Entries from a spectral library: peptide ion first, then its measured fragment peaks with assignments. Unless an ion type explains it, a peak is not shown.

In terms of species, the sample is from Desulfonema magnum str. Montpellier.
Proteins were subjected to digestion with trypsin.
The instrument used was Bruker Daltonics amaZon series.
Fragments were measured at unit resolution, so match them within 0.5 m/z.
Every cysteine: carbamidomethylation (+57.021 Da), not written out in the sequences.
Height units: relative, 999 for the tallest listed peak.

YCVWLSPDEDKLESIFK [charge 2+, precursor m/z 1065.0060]
294.27 ... 71 (y2)
306.22 ... 30 (b2-H2O)
324.26 ... 32 (b2)
407.33 ... 26 (y3)
423.22 ... 60 (b3)
494.43 ... 222 (y4)
581.31 ... 32 (a4)
609.32 ... 139 (b4)
623.47 ... 56 (y5)
694.47 ... 167 (a5)
722.46 ... 388 (b5)
791.47 ... 229 (b6-H2O)
809.47 ... 195 (b6)
845.08 ... 37 (y14-H2O++)
854.08 ... 287 (y14++)
864.68 ... 340 (y7)
1108.73 ... 310 (y9)
1150.60 ... 38 (b9)
1223.74 ... 58 (y10)
1265.65 ... 246 (b10)
1320.82 ... 999 (y11)
1389.85 ... 111 (y12-H2O)
1407.83 ... 965 (y12)
1520.89 ... 258 (y13)
1635.88 ... 275 (b13)
1706.90 ... 131 (y14)
1806.08 ... 553 (y15)
1835.92 ... 205 (b15)
1965.92 ... 148 (b16-NH3 or y16)
Estimated probability: 99%

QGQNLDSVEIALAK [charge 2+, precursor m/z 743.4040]
331.33 ... 15 (y3)
402.37 ... 42 (y4)
411.18 ... 48 (b4-NH3)
515.37 ... 49 (y5)
524.31 ... 224 (b5-NH3)
639.37 ... 32 (b6-NH3)
644.51 ... 91 (y6)
656.32 ... 36 (b6)
726.32 ... 77 (b7-NH3)
727.32 ... 11 (b7-NH3 13C)
734.69 ... 999 (precursor-H2O++)
830.64 ... 138 (y8)
927.55 ... 14 (y9-H2O)
945.60 ... 212 (y9)
1138.69 ... 14 (b11-NH3)
Estimated probability: 99%

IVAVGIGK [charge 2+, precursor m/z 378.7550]
184.98 ... 349 (a2)
212.96 ... 506 (b2)
284.05 ... 46 (b3)
374.28 ... 64 (y4)
473.34 ... 54 (y5)
544.41 ... 999 (y6)
Estimated probability: 99%